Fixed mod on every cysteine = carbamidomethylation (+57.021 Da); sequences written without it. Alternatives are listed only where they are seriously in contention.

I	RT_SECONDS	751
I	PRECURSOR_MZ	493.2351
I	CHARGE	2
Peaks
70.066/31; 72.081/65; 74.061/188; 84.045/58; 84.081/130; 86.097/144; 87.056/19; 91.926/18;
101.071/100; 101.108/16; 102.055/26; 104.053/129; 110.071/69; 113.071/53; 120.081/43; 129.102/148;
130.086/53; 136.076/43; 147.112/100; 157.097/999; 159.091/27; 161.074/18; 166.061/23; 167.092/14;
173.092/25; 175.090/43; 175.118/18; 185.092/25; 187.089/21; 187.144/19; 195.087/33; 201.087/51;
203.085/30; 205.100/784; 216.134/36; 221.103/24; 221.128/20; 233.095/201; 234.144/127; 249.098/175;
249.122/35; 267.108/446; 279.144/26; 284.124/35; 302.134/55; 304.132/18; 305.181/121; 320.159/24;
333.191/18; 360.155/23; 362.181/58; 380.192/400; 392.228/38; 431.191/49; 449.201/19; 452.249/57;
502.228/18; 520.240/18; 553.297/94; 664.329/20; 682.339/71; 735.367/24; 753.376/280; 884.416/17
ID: TMAETFASK
ID confidence: 99%
PTMs: none
Molecular formula: C42H68N10O15S
Monoisotopic mass: 984.4586 Da
Explained intensity: 47%
From protein: Serine hydroxymethyltransferase (glyA, B5Y8G6)
Position in protein: 293-301
Organism: Coprothermobacter proteolyticus
Neutral mass: 984.456 Da
Order not shown by the fragments: none
Peak assignments: 74.06 [a1]; 84.05 [imm. E-H2O]; 84.08 [imm. K-NH3]; 101.11 [imm. K]; 102.06 [imm. E]; 104.05 [imm. M]; 120.08 [imm. F]; 129.10 [y1-H2O]; 130.09 [y1-NH3]; 147.11 [y1]; 205.10 [a2]; 216.13 [y2-H2O]; 233.10 [b2]; 234.14 [y2]; 284.12 [internal AET-H2O]; 302.13 [internal AET]; 304.13 [b3]; 305.18 [y3]; 320.16 [internal TFA]; 449.20 [internal AETF]; 452.25 [y4]; 553.30 [y5]; 664.33 [y6-H2O]; 682.34 [y6]; 735.37 [y7-H2O]; 753.38 [y7]; 884.42 [y8]

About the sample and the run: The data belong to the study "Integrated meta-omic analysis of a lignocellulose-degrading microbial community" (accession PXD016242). Recorded for this sample: organism: SEM1b microbial consortium (Ruminiclostridium thermocellum, Coprothermobacter proteolyticus, Methanothermobacter thermautotrophicus and others); material: cells from culture; medium: spruce cellulose medium; time: 18 h. Protein cleavage by trypsin. Instrument used: Q Exactive. Fragmentation used: HCD.